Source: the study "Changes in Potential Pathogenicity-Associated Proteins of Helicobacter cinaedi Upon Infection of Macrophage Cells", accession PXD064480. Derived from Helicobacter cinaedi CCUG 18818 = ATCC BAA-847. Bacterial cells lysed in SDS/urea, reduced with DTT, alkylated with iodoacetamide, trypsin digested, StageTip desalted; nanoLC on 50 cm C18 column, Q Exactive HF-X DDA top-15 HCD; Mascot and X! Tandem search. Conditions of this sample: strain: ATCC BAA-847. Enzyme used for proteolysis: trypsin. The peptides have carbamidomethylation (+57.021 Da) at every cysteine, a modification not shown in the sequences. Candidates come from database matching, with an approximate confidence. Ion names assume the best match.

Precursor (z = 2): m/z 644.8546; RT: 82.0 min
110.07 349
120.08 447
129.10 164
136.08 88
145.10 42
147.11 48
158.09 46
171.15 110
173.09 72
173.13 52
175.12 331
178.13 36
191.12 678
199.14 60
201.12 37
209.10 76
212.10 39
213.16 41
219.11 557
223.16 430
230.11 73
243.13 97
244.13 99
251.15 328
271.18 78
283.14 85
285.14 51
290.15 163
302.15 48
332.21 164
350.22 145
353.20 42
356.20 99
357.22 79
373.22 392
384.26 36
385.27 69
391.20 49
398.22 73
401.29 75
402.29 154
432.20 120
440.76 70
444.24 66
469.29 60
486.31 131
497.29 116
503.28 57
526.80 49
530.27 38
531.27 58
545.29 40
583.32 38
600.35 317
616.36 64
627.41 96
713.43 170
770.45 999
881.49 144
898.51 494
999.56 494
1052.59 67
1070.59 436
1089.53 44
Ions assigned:
175.12: y1
373.22: y3
486.31: y4
600.35: y5
713.43: y6
357.22: y6²⁺
770.45: y7
898.51: y8
999.56: y9
1070.59: y10
219.11: b2
290.15: b3
391.20: b4
158.09: y1-NH3
356.20: y3-NH3
583.32: y5-NH3
881.49: y8-NH3
440.76: y8-H2O²⁺
1052.59: y10-H2O
526.80: y10-H2O²⁺
191.12: a2
145.10: int(AT-CO)
173.09: int(AT)
212.10: int(TQ-H2O)
230.11: int(TQ)
120.08: imm F
Best candidate: AFATQGLNLPTR
Certainty: almost certain
PTMs: none
Chemical formula: C57H93N17O17
Theoretical neutral mass: 1287.6935 Da
Precursor error: +0.9 ppm
Intensity explained: 63%
Bonds covered: 9 of 11